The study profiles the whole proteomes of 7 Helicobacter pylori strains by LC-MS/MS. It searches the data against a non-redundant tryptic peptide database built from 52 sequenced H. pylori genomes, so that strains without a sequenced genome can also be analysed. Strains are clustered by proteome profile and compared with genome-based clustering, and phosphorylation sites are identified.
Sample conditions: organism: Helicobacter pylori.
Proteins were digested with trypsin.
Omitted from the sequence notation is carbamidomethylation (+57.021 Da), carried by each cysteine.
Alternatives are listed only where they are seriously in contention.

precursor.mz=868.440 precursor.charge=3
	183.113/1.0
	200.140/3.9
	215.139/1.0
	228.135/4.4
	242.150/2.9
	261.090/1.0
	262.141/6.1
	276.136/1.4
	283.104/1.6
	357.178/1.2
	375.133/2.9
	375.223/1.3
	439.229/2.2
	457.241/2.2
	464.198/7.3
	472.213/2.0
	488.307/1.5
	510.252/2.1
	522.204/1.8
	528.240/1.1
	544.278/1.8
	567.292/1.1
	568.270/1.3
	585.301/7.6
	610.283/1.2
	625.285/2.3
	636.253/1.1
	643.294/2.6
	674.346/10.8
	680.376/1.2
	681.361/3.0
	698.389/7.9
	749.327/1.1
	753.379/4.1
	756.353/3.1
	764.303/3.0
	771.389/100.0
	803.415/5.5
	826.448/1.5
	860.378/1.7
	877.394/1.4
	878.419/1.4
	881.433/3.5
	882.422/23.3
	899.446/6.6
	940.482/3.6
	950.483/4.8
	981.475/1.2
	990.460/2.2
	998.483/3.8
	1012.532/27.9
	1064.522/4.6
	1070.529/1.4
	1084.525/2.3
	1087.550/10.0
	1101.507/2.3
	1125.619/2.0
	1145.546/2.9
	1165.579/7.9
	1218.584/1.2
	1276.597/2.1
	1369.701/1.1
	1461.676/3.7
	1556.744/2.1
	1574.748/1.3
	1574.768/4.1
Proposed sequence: INTQQIQNFM(+15.99)ENIIQPPISDDK as its M+1 isotope, 90%
Theoretical neutral mass: 2601.2745 Da
Residues whose order the peaks leave open: I1-N2, T3-Q4, M10-N12, P17-I18, S19-D20, D21-K22
Labelled peaks:
m/z 771.389: y7
m/z 1012.532: y9
m/z 882.422: y8-NH3
m/z 674.346: y6
m/z 1087.550: b9
m/z 698.389: b6
m/z 585.301: b5
m/z 464.198: y4
m/z 899.446: y8
m/z 262.141: y2
m/z 1064.522: y18-H2O++
m/z 228.135: b2
m/z 753.379: y7-H2O
m/z 200.140: a2
m/z 940.482: b8
m/z 881.433: y8-H2O
m/z 681.361: b6-NH3
m/z 242.150: internal QI
m/z 625.285: internal PPISDD
m/z 457.241: b4
m/z 439.229: b4-H2O
m/z 1125.619: y10
m/z 472.213: internal NTQQ
m/z 826.448: b7
m/z 1070.529: b9-NH3
m/z 568.270: b5-NH3
m/z 680.376: b6-H2O
m/z 357.178: internal ENI
m/z 567.292: b5-H2O